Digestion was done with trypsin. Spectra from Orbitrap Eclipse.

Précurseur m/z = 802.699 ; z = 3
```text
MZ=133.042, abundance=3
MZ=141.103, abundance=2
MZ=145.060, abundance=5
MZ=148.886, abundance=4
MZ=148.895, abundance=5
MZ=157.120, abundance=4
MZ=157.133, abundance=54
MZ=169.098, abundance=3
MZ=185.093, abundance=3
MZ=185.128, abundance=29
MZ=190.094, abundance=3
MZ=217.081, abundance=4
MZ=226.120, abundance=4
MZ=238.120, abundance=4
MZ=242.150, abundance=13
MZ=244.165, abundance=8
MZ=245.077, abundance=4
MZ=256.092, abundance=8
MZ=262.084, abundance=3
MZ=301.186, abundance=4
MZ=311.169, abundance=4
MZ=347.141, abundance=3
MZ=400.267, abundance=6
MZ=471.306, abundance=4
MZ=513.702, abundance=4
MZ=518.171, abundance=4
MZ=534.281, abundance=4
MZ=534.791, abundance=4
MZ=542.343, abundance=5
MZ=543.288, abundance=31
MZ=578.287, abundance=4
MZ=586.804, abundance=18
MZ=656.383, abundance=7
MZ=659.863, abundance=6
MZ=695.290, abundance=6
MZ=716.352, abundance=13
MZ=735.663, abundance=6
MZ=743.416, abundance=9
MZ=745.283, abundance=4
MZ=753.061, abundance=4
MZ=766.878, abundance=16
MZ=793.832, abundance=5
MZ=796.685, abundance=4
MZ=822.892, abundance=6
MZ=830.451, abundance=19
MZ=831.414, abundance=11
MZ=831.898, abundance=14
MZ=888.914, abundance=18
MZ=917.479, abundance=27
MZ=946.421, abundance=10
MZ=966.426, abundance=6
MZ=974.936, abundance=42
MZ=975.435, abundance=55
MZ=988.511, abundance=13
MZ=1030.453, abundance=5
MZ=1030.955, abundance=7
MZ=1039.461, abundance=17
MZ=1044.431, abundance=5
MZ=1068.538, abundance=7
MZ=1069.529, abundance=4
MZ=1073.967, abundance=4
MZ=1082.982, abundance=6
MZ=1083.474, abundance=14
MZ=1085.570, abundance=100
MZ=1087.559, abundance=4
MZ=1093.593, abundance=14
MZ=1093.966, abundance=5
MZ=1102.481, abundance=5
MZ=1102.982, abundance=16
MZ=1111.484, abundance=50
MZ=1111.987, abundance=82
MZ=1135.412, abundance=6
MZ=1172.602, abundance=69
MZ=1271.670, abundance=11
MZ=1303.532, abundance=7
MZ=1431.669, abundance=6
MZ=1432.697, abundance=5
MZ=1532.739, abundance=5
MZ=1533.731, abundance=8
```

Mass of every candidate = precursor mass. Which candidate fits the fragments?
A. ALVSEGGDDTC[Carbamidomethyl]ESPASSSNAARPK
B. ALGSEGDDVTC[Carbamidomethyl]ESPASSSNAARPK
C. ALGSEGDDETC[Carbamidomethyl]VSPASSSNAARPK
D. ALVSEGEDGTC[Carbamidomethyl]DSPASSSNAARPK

Option C. Ion types: b and y; matched: 15 for A, 22 for B, 26 for C and 15 for D.

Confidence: very high
Peak annotations: 244.165: y2 +PK; 400.267: y3 +R; 471.306: y4 +A; 542.343: y5 +A; 656.383: y6 +N; 743.416: y7 +S; 830.451: y8 +S; 917.479: y9 +S; 988.511: y10 +A; 1085.570: y11 +P; 543.288: y11 2+; 1172.602: y12 +S; 586.804: y12 2+; 1271.670: y13 +V; 716.352: y14 2+ +C[Carbamidomethyl]; 1532.739: y15 +T; 766.878: y15 2+; 888.914: y17 2+ +DE; 946.421: y18 2+ +D; 974.936: y19 2+ +G; 1039.461: y20 2+ +E; 1082.982: y21 2+ +S; 1111.484: y22 2+ +G; 185.128: b2 +AL; 242.150: b3 +G; 1135.412: b11; 1068.538: y11-NH3; 534.281: y11-H2O 2+; 578.287: y12-NH3 2+; 822.892: y16-NH3 2+; 966.426: y19-NH3 2+; 1030.453: y20-H2O 2+; 1030.955: y20-NH3 2+; 1073.967: y21-H2O 2+; 1102.481: y22-H2O 2+; 1102.982: y22-NH3 2+; 311.169: b4-H2O; 157.133: a2; 141.103: int. PA-CO; 145.060: int. GS; 169.098: int. PA; 185.093: int. SP; 217.081: int. SE; 245.077: int. DE; 262.084: int. TC[Carbamidomethyl]; 347.141: int. C[Carbamidomethyl]VS; 133.042: immonium C(cam); 975.435: y19 2+ M+1; 1083.474: y21 2+ M+1; 1111.987: y22 2+ M+1; 1533.731: y15 M+1